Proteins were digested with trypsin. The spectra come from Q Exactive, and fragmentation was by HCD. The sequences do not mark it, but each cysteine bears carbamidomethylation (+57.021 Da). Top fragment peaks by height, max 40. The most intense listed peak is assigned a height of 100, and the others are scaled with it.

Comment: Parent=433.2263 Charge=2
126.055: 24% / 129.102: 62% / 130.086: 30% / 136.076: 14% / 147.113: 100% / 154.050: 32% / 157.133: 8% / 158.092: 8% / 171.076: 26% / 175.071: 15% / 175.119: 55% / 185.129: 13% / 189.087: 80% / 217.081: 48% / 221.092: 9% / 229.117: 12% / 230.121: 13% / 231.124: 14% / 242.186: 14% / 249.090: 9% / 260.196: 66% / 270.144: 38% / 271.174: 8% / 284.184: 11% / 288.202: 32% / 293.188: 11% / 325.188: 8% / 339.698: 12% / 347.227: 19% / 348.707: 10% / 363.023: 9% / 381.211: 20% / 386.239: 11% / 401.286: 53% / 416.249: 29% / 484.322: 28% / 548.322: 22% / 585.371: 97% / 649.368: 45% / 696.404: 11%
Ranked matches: {"SETM[+15.9949]ILR": "high, 99%"}
Formula: C35H64N10O13S
Calculated monoisotopic mass: 864.4375 Da
Precursor mass error: +0.6 ppm
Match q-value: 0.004
Precursor neutral mass: 864.438 Da
Order taken from the database: S1-E2
Peak assignments:
126.055: 24% = unassigned / 129.102: 62% = unassigned / 130.086: 30% = unassigned / 136.076: 14% = unassigned / 147.113: 100% = unassigned / 154.050: 32% = unassigned / 157.133: 8% = unassigned / 158.092: 8% = y1-17 / 171.076: 26% = unassigned / 175.071: 15% = unassigned / 175.119: 55% = y1 / 185.129: 13% = unassigned / 189.087: 80% = a2 / 217.081: 48% = b2 / 221.092: 9% = unassigned / 229.117: 12% = unassigned / 230.121: 13% = unassigned / 231.124: 14% = unassigned / 242.186: 14% = unassigned / 249.090: 9% = unassigned / 260.196: 66% = unassigned / 270.144: 38% = unassigned / 271.174: 8% = y2-17 / 284.184: 11% = unassigned / 288.202: 32% = y2 / 293.188: 11% = y5-64(2+) / 325.188: 8% = y5(2+) / 339.698: 12% = unassigned / 347.227: 19% = unassigned / 348.707: 10% = unassigned / 363.023: 9% = unassigned / 381.211: 20% = unassigned / 386.239: 11% = unassigned / 401.286: 53% = y3 / 416.249: 29% = unassigned / 484.322: 28% = y4-64 / 548.322: 22% = y4 / 585.371: 97% = y5-64 / 649.368: 45% = y5 / 696.404: 11% = unassigned